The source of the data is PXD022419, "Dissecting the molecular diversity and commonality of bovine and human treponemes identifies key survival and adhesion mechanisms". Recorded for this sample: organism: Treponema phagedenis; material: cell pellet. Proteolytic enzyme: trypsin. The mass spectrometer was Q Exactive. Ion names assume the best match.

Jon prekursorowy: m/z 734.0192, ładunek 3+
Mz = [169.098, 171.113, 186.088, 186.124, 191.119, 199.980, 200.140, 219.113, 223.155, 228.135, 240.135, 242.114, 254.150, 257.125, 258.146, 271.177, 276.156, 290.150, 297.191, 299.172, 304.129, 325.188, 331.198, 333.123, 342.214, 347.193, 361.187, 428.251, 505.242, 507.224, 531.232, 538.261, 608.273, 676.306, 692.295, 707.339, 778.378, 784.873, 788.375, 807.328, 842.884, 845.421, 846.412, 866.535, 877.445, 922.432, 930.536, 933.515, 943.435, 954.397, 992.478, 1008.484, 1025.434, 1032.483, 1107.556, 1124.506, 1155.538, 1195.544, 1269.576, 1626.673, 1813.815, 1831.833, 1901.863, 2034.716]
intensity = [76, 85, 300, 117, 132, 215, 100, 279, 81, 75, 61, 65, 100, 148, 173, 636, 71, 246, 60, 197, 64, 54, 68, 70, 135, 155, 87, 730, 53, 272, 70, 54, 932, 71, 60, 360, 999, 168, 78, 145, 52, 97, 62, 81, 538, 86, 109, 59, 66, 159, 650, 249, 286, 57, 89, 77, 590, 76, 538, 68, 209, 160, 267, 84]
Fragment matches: y7 = 778.378 | y5 = 608.273 | y9 = 992.478 | a4 = 271.177 | y10 = 1155.538 | y11 = 1269.576 | y8 = 877.445 | y6 = 707.339 | b3 = 186.088 | internal AF = 219.113 | y4 = 507.224 | y16 = 1901.863 | y15-NH3 = 1813.815 | b4 = 299.172 | y2-H2O = 258.146 | y13²⁺ = 784.873 | y3 = 347.193 | internal AF-CO = 191.119 | internal GI = 171.113 | b15-NH3²⁺ = 788.375 | internal GGI = 228.135 | y2 = 276.156 | internal TC(+57.02)A = 333.123
First choice: AGGIAFDNK(+57.02)NYDVAVTC(+57.02)AEK (70%)
Observed mass: 2199.036 Da